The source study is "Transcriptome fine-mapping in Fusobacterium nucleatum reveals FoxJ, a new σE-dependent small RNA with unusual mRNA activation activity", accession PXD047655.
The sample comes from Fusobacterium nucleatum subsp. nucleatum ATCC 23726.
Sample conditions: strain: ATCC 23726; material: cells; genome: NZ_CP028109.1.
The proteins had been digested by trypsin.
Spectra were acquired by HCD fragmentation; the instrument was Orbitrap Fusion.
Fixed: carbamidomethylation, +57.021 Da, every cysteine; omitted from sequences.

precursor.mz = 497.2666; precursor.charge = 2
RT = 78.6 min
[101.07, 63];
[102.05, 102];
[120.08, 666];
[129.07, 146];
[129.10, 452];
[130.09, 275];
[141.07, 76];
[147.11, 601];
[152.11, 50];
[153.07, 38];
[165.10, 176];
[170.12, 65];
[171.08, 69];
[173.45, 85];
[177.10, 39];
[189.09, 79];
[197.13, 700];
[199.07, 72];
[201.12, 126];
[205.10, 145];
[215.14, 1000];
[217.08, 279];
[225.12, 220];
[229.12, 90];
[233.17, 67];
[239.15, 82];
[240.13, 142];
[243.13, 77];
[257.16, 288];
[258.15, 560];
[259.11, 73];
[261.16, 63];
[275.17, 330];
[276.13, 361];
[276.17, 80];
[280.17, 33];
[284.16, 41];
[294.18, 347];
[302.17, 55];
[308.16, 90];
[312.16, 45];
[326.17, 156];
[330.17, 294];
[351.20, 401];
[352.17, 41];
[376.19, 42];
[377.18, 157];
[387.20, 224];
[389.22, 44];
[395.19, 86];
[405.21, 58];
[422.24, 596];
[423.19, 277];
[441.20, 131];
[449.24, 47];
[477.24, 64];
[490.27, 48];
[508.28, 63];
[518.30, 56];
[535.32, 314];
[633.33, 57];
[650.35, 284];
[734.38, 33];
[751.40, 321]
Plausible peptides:
1) ELTDIFQK (99%)
Mods: none | Monoisotopic mass: 992.5179 Da | Explained intensity: 68% | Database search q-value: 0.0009 | Residues the ladder does not order: E1-L2
Assignments:
- 147.11: y1
- 275.17: y2
- 422.24: y3
- 535.32: y4
- 650.35: y5
- 751.40: y6
- 243.13: b2
- 129.10: y1-18
- 130.09: y1-17
- 257.16: y2-18
- 258.15: y2-17
- 405.21: y3-17
- 518.30: y4-17
- 633.33: y5-17
- 734.38: y6-17
- 225.12: b2-18
- 326.17: b3-18
- 441.20: b4-18
- 102.05: a1
- 215.14: a2
- 189.09: TD-28 internal
- 199.07: TD-18 internal
- 201.12: DI-28 internal
- 217.08: TD internal
- 229.12: DI internal
- 233.17: IF-28 internal
- 261.16: IF internal
- 276.13: FQ internal
- 312.16: LTD-18 internal
- 330.17: LTD internal
- 376.19: DIF internal
- 389.22: IFQ internal
- 477.24: TDIF internal
- 101.07: immonium Q
- 120.08: immonium F